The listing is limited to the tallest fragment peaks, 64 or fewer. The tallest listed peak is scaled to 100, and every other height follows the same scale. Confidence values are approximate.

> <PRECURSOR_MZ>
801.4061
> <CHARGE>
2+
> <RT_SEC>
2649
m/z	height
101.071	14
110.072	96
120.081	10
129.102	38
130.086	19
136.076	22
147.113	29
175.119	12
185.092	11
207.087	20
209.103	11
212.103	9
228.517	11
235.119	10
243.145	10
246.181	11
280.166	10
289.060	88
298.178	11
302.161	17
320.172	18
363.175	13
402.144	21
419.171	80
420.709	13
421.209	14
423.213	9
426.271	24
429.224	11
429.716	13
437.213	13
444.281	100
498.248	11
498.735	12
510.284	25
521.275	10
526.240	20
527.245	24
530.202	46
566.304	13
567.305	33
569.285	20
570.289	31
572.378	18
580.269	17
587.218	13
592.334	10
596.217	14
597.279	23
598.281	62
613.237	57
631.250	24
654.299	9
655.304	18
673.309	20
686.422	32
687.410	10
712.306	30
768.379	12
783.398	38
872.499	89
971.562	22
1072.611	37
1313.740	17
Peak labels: 147.11 (y1 +K); 246.18 (y2 +V); 444.28 (y4 +PT); 572.38 (y5 +K); 686.42 (y6 +N); 872.50 (y7 +W); 971.56 (y8 +V); 1072.61 (y9 +T); 289.06 (b2 +HC[Trioxidation]); 402.14 (b3 +L); 530.20 (b4 +Q); 631.25 (b5 +T); 129.10 (y1-H2O); 130.09 (y1-NH3); 426.27 (y4-H2O); 613.24 (b5-H2O); 712.31 (b6-H2O); 243.15 (internal NK); 280.17 (internal PTV-H2O); 298.18 (internal PTV); 429.22 (internal WNK); 101.07 (immonium Q); 110.07 (immonium H)
Top hit: HC[Trioxidation]LQTVWNKPTVK
Confidence: good
Lower-ranked matches: none
PTMs: trioxidation on C2
Mass error: -3.4 ppm
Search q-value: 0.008
From protein: Prosaposin (PSAP, P07602)
Location: 47-59
Residues the ladder does not order: H1-C2, P10-T11

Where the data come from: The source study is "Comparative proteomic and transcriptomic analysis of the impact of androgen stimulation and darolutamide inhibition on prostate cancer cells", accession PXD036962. Source organism: Homo sapiens. The proteins underwent trypsin digestion. Mass spectrometer: Q Exactive Plus. Fragmentation method: HCD.